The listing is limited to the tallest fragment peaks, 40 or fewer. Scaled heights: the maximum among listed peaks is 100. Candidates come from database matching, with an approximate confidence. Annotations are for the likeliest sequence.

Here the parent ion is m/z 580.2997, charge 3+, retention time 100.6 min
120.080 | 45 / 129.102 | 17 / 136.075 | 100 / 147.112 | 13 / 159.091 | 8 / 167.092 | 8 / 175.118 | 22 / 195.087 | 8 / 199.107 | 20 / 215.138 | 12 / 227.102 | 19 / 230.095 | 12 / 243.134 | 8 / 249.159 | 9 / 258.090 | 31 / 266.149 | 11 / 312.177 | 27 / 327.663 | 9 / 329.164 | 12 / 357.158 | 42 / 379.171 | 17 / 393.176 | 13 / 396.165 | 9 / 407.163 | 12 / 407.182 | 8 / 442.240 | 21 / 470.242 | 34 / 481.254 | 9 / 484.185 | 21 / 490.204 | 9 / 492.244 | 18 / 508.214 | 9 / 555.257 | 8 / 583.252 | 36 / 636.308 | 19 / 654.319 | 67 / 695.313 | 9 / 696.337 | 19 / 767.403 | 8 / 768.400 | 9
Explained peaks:
  147.112 y(1) +K
  442.240 y(4) +GHT
  654.319 y(6) +PD
  327.663 y(6)²⁺
  767.403 y(7) +I
  227.102 b(2) +[+26.0157]-EA
  484.185 b(4) +PC[+57.0215]
  583.252 b(5) +V
  696.337 b(6) +L
  129.102 y(1)-H2O
  636.308 y(6)-H2O
  199.107 a(2)
  555.257 a(5)
  167.092 internal-GH-CO
  195.087 internal-GH
  230.095 internal-PC[+57.0215]-CO
  258.090 internal-PC[+57.0215]
  357.158 internal-PC[+57.0215]V
  470.242 internal-PC[+57.0215]VL
  508.214 internal-PDGHT
  136.075 immonium Y
Top hit: [+26.0157]-EAPC[+57.0215]VLIYIPDGHTK - strong, 90%
Modified residues: an acetaldehyde adduct on the N-terminus and carbamidomethylation on C4; Backbone bonds with an ion: 8 of 14; Organism: Homo sapiens; Neutral mass: 1737.877 Da; Order taken from the database: E1-A2, P3-C4, I7-Y8, P10-D11, G12-T14

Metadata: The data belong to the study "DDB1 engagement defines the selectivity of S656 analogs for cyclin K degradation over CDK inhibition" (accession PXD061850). Material from Homo sapiens was analysed. Sample details: strain: OCI-AML5; material: cells. The protease used was trypsin. Recorded with HCD fragmentation (instrument: Q Exactive HF).